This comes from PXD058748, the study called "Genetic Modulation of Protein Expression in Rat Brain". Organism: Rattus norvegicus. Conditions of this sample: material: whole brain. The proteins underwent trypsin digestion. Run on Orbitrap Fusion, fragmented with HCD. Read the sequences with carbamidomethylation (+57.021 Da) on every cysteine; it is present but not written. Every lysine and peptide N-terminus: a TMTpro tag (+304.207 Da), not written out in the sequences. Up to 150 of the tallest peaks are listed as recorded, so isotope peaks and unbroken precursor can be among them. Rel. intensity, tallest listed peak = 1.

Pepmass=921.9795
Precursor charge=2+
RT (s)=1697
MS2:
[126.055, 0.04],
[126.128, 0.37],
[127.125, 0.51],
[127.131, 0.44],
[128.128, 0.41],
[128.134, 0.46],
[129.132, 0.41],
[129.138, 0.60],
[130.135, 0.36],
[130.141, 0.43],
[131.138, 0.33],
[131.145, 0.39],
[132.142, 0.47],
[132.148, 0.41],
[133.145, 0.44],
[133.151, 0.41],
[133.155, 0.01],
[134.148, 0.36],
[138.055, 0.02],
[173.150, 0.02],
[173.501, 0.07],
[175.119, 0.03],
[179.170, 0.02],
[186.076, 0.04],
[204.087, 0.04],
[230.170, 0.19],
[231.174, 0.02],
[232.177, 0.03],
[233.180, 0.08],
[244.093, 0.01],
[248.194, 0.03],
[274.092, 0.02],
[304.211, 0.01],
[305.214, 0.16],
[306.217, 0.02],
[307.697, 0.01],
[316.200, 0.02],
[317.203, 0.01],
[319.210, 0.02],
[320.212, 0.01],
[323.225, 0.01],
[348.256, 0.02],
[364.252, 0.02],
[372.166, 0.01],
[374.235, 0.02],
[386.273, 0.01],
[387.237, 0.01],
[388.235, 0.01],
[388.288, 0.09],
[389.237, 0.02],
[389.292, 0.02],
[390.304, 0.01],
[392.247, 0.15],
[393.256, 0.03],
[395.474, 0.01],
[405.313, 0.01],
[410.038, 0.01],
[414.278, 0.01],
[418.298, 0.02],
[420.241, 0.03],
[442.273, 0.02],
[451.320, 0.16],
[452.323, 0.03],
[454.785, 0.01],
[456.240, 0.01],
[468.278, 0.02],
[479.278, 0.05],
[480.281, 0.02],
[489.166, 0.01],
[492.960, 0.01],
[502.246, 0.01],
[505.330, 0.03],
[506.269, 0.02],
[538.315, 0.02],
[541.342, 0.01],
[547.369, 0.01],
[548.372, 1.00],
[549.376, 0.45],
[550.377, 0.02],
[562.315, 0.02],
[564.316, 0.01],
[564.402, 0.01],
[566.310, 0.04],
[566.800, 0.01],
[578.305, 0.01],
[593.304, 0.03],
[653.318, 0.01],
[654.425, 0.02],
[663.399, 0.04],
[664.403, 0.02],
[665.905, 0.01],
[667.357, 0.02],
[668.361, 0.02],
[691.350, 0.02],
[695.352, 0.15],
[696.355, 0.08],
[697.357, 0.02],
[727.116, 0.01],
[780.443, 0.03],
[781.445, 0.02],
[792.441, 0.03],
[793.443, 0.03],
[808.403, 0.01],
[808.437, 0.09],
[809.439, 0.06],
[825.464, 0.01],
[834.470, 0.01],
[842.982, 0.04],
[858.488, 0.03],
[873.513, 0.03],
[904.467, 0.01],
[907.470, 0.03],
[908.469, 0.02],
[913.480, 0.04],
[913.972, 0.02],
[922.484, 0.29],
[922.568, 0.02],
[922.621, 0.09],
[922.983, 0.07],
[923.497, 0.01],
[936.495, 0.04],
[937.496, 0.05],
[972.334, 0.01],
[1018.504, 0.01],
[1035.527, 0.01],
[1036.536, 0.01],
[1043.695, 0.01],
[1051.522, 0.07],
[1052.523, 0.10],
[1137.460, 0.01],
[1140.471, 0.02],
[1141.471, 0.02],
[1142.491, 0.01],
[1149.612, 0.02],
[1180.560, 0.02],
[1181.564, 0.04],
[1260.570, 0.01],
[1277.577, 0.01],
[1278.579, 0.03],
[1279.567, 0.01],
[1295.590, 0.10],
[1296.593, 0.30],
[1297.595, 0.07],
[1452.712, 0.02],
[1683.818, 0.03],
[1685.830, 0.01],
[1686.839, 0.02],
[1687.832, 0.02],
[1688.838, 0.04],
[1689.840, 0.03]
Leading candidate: SSSELQDEDPK (0.99)
PTMs: only the fixed ones
Calculated mass: 1841.9504 Da
Precursor error: -3.2 ppm
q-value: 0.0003
Observed mass: 1841.944 Da
Residues whose order the peaks leave open: none
Annotated peaks:
548.37	y2
129.14	tag reporter
127.13	tag reporter
132.14	tag reporter
128.13	tag reporter
549.38	y2 isotope
133.15	tag reporter
127.13	tag reporter
130.14	tag reporter
132.15	tag reporter
129.13	tag reporter
133.15	tag reporter
128.13	tag reporter
131.15	tag reporter
126.13	tag reporter
130.14	tag reporter
134.15	tag reporter
131.14	tag reporter
305.21	intact tag
451.32	y1
392.25	b1
695.35	b4
1295.59	b9
808.44	b5
696.36	b4 isotope
1051.52	b7
809.44	b5 isotope
479.28	b2
566.31	b3
936.50	b6
663.40	y3
907.47	y5
792.44	y4
793.44	y4 isotope
780.44	a5
452.32	y1 isotope
1180.56	b8
364.25	a1
664.40	y3 isotope
908.47	y5 isotope
667.36	a4
538.32	a3
781.45	a5 isotope
480.28	b2 isotope
550.38	y2 2nd isotope
306.22	intact tag isotope
697.36	b4 2nd isotope
1277.58	b9-H2O
1018.50	y6-NH3
133.16	tag reporter
1036.54	y6 isotope
244.09	int QD
1035.53	y6